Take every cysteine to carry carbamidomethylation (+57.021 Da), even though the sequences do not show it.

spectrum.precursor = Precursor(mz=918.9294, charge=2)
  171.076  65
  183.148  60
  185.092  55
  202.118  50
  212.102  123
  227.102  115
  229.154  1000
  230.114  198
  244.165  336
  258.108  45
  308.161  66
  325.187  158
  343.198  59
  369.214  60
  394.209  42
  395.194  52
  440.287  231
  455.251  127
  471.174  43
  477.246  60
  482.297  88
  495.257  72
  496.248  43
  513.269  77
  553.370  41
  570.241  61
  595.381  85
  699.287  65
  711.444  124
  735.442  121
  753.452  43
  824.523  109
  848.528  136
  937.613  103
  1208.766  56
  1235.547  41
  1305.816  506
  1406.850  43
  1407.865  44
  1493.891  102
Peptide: QETEVELYNEFPEPI
ID confidence: moderate
Ion assignments: 229.154: y2, 230.114: a2, 258.108: b2, 455.251: y4, 471.174: b4-NH3, 570.241: b5-NH3, 699.287: b6-NH3, 1235.547: b10

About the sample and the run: The analysed material came from Homo sapiens. Conditions of this sample: material: retinal pigment epithelium, organelle-enriched fraction; clinical group: early AMD (Minnesota Grading System stage 2). Protein cleavage by trypsin. Which instrument? Orbitrap Fusion Lumos.